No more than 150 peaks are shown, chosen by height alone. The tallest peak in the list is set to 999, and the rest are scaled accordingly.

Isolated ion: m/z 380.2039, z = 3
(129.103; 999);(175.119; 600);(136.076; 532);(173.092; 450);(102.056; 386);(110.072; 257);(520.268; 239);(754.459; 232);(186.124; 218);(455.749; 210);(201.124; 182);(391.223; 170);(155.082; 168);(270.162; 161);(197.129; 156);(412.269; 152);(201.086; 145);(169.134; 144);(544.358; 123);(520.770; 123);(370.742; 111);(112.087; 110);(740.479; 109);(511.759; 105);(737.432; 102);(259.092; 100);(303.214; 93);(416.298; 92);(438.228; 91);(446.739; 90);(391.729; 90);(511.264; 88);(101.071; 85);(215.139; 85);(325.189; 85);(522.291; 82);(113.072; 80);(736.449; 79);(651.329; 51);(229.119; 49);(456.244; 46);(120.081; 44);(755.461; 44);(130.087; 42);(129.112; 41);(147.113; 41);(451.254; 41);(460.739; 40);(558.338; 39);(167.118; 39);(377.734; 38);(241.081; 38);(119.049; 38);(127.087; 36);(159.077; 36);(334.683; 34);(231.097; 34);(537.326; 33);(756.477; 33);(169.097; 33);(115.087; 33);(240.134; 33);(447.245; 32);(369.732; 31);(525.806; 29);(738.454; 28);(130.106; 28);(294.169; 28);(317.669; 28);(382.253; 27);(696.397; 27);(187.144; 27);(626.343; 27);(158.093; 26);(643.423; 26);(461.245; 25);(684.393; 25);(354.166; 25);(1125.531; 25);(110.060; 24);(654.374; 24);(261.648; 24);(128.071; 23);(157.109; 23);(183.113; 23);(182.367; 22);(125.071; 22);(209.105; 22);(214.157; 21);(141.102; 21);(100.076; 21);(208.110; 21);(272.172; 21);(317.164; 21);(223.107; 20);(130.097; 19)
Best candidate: VEELEAHRR
Estimated probability: 0.99
Close rivals: none in contention
Formula: C47H79N17O16 | Calculated mass: 1137.5891 Da | Precursor error: +0.7 ppm | Matched intensity: 34% | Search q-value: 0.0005 | Measured neutral mass: 1137.590 Da
Peak assignments: 102.06 (E immonium) | 110.07 (H immonium) | 112.09 (R-NH3 immonium) | 129.11 (R immonium) | 157.11 (y1-H2O) | 158.09 (y1-NH3) | 175.12 (y1) | 201.12 (a2) | 229.12 (b2) | 261.65 (y4-NH3++) | 270.16 (y4++) | 334.68 (y5++) | 391.22 (y6++) | 446.74 (y7-H2O++) | 447.25 (y7-H2O++ isotope) | 451.25 (y3-NH3) | 455.75 (y7++) | 511.26 (y8-H2O++) | 511.76 (y8-NH3++) | 520.27 (y8++) | 520.77 (y8++ isotope) | 522.29 (y4-NH3) | 651.33 (y5-NH3)

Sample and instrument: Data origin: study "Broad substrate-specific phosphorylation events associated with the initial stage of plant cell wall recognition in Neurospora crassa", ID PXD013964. Biological source: Neurospora crassa. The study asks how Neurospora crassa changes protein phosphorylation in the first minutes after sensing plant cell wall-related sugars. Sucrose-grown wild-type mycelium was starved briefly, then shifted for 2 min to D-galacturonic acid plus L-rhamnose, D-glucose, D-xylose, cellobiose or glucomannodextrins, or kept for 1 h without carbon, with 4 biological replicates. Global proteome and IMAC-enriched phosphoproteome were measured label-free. Conditions of this sample: strain: FGSC 2489; genotype: wild type; medium: Vogel's salts, pre-grown on 2% sucrose; treatment: D-galacturonic acid + L-rhamnose; dose: 1 mM each; time: 2 minute. The proteins underwent trypsin digestion. The instrument was Q Exactive.